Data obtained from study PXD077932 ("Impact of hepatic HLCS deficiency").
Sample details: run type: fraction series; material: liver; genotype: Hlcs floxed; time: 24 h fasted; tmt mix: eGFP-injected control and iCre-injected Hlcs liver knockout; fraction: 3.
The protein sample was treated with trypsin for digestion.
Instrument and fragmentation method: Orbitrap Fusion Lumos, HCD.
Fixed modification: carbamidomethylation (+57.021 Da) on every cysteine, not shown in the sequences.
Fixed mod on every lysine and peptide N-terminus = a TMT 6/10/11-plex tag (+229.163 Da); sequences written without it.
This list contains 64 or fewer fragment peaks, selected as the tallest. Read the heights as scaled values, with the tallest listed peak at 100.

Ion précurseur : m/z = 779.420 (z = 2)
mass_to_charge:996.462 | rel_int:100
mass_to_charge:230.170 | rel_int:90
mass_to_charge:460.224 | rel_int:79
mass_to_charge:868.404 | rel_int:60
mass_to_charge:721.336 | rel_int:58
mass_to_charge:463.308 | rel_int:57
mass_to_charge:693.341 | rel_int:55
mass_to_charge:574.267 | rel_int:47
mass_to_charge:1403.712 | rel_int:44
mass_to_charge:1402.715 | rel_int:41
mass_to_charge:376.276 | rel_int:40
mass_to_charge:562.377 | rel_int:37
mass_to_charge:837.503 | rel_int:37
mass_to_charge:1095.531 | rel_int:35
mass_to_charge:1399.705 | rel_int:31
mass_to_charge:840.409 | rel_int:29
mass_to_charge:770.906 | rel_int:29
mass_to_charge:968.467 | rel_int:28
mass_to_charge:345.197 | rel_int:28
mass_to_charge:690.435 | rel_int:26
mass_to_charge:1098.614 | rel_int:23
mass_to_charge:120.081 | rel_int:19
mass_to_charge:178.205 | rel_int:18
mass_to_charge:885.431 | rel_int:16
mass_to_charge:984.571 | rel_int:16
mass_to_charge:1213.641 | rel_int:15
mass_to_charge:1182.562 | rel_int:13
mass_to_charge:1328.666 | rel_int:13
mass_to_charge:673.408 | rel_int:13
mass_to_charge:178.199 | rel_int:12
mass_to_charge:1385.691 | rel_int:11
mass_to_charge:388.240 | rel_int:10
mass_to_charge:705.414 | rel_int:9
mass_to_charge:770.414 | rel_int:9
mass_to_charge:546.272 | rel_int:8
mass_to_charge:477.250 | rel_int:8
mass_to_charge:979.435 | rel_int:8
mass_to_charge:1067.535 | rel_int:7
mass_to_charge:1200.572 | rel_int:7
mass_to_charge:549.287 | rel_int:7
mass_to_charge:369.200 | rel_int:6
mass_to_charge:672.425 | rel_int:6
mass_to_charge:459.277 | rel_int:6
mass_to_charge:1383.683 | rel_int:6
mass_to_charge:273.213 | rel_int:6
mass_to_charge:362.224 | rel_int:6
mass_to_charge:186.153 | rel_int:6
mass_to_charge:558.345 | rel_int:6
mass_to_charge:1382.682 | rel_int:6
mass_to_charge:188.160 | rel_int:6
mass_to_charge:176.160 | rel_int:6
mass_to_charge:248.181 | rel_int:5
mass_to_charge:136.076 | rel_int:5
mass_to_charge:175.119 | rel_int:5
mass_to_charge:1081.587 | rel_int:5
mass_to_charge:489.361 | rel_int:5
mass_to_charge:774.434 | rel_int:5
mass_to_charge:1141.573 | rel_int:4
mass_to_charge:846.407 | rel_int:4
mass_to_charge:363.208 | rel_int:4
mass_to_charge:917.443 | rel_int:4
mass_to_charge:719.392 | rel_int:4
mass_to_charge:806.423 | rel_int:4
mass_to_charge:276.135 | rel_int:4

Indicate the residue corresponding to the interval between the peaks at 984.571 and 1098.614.
A residue mass of 114.043, that of asparagine (N), matches the observed gap of 114.043.

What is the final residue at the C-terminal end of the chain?
Lysine [K].

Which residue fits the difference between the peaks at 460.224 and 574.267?
The gap equals 114.043 and corresponds to asparagine (N), which has a residue mass of 114.043.

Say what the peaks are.
mz,ion
120.081,imm(F)
230.170,tag ion
276.135,int. FQ
345.197,b1
376.276,y1
460.224,b2
463.308,y2
546.272,a3
562.377,y3
574.267,b3
672.425,y4-H2O
673.408,y4-NH3
690.435,y4
693.341,a4
721.336,b4
770.414,prec-H2O++
770.906,prec-NH3++
837.503,y5
840.409,a5
868.404,b5
968.467,a6
979.435,b6-NH3
984.571,y6
996.462,b6
1067.535,a7
1081.587,y7-NH3
1095.531,b7
1098.614,y7
1182.562,b8
1213.641,y8

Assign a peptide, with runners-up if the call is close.
DDNFFQVSK (99%)

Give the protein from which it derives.
Riboflavin kinase (Rfk, Q8CFV9), residues 140 to 148.

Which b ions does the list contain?
b1, b2, b3, b4, b5, b6, b7 and b8.